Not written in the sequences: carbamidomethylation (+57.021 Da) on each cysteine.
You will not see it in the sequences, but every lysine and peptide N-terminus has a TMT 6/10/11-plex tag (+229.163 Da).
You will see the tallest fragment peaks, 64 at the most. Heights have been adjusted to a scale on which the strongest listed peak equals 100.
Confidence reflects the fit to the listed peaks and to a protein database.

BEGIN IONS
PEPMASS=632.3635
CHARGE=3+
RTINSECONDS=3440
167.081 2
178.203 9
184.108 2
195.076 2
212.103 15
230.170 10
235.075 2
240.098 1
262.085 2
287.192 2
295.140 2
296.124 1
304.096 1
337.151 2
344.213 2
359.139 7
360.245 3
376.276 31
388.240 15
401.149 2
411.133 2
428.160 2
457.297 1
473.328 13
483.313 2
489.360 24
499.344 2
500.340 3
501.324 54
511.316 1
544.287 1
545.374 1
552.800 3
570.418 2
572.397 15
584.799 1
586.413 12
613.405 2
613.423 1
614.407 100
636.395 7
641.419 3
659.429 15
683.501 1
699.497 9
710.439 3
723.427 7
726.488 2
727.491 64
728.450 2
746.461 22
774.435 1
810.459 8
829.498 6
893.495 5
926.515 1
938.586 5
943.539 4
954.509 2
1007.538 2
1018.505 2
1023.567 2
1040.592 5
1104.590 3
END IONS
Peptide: GTILLPNM[Oxidation]SSM[Oxidation]LK [70%]; else GTILIPNM[Oxidation]SSM[Oxidation]LK [30%]
Matched peaks, taking the likeliest candidate: 614.407 = b4, 727.491 = b5, 501.324 = b3, 376.276 = y1, 489.360 = y2, 746.461 = y5-CH4SO, 659.429 = y4-CH4SO, 388.240 = b2, 212.103 = internal PN, 572.397 = y3-CH4SO, 473.328 = a3, 586.413 = a4, 230.170 = whole tag, 699.497 = a5, 810.459 = y5, 723.427 = y4, 359.139 = internal PNM[Oxidation], 636.395 = y3, 938.586 = b7, 893.495 = y6-CH4SO, 360.245 = a2, 552.800 = y8-CH4SO^2, 1104.590 = y8-CH4SO, 262.085 = internal NM[Oxidation], 1007.538 = y7-CH4SO, 184.108 = internal PN-CO, 235.075 = internal M[Oxidation]S, 483.313 = b3-H2O, 287.192 = b1, 584.799 = y8^2

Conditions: Sample species: Mus musculus. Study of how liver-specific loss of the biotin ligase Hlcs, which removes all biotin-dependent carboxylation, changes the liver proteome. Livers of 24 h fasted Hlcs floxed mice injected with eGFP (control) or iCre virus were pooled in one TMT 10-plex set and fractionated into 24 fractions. The sample: run type: fraction series; material: liver; genotype: Hlcs floxed; time: 24 h fasted; tmt mix: eGFP-injected control and iCre-injected Hlcs liver knockout; fraction: 12. For digestion, trypsin was used. Acquisition details: instrument Orbitrap Fusion Lumos, fragmentation HCD.